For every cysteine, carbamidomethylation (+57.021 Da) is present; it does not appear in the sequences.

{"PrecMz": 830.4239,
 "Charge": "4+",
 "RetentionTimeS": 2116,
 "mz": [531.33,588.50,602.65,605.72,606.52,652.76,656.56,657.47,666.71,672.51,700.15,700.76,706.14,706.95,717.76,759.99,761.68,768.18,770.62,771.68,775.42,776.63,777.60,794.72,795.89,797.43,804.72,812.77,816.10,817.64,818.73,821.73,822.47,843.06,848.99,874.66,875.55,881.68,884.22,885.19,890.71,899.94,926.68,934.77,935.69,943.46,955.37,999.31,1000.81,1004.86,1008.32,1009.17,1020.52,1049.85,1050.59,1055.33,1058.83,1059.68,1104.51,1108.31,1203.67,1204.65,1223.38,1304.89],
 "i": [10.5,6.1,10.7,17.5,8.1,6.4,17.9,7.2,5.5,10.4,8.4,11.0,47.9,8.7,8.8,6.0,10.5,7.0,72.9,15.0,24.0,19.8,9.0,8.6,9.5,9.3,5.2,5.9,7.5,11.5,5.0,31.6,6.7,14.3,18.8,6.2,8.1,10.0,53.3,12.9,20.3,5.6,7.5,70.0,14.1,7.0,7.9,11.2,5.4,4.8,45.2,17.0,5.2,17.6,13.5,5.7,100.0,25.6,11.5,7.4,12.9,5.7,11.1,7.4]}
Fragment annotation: 531.33 = y5, 656.56 = y12 2+, 770.62 = y14 2+, 884.22 = y16 2+, 934.77 = y17 2+, 1008.32 = y18 2+, 672.51 = y18 3+, 1058.83 = y19 2+, 1108.31 = y20 2+, 1223.38 = y22 2+, 848.99 = y23 3+, 775.42 = b7, 874.66 = b8, 1104.51 = b10, 1203.67 = b11, 602.65 = b11 2+, 652.76 = b12 2+, 890.71 = b16 2+, 1004.86 = b18 2+, 1055.33 = b19 2+, 881.68 = b16-H2O 2+, 706.14 = y19 3+ or y13 2+, 1204.65 = b11 isotope
Proposed peptide: DKFTIGIVDDVTFTNLEVTDNIHTVPEGTK
Match probability: 99%
Next best: none close
Calculated monoisotopic mass: 3317.6667 Da | Precursor mass error: -0.1 ppm | Backbone bonds with an ion: 11 of 29 | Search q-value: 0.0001 | Protein's organism: Eubacterium limosum

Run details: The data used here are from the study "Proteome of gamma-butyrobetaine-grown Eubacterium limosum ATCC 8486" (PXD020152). Source organism: Eubacterium limosum. The sample: strain: ATCC 8486; genome: CP019962.1; material: cells; treatment: gamma-butyrobetaine as growth substrate; dose: 50 mM; medium: defined anaerobic low salt medium. The digesting enzyme was trypsin. These spectra were measured on Orbitrap Fusion. Fragments were measured at unit resolution, so match them within 0.5 m/z.